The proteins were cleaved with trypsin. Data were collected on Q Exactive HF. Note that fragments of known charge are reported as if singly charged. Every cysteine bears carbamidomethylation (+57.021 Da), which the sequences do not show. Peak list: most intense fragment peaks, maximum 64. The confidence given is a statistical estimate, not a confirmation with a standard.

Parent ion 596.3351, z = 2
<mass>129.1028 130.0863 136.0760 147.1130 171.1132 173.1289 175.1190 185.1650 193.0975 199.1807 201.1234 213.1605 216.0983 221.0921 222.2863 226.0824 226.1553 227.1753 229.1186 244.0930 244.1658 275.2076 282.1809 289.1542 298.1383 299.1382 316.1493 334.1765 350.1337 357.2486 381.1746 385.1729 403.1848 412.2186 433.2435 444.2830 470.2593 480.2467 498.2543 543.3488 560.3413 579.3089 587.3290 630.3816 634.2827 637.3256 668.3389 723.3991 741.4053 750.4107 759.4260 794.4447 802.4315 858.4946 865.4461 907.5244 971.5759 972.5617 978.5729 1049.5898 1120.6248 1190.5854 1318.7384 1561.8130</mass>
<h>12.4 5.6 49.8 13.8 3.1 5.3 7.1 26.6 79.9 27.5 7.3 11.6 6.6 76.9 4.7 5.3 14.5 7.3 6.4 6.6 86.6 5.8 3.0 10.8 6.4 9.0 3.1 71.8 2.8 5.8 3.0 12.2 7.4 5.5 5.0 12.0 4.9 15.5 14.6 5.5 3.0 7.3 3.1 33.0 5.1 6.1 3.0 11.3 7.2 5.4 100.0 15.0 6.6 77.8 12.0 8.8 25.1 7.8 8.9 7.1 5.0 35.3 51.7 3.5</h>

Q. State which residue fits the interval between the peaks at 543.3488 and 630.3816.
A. The step is 87.0328; serine (S) has residue mass 87.0320 and matches it.

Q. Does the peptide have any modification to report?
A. None.

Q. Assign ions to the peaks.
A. 147.1130 (y1 +K) | 244.1658 (y2 +P) | 357.2486 (y3 +I) | 444.2830 (y4 +S) | 543.3488 (y5 +V) | 630.3816 (y6 +S) | 759.4260 (y7 +E) | 858.4946 (y8 +V) | 971.5759 (y9 +L) | 221.0921 (b2 +GY) | 334.1765 (b3 +L) | 433.2435 (b4 +V) | 129.1028 (y1-H2O) | 130.0863 (y1-NH3) | 226.1553 (y2-H2O) | 193.0975 (a2) | 587.3290 (p-H2O++) | 173.1289 (int(SI-CO)) | 185.1650 (int(LV-CO)) | 201.1234 (int(SI)) | 213.1605 (int(LV)) | 229.1186 (int(VE)) | 298.1383 (int(VES-H2O)) | 316.1493 (int(VES)) | 403.1848 (int(ESVS)) | 136.0760 (Imm-Y)

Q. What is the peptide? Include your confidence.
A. GYLVESVSIPK - confident

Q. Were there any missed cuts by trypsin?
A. Zero.

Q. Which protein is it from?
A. RRM domain-containing protein (SMACR_04785, A0A8S9A4D6), residues 76 to 86.

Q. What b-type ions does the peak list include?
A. b2, b3 and b4.

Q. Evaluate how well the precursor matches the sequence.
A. From the calculated m/z, 596.3346, an error of +0.8 ppm follows.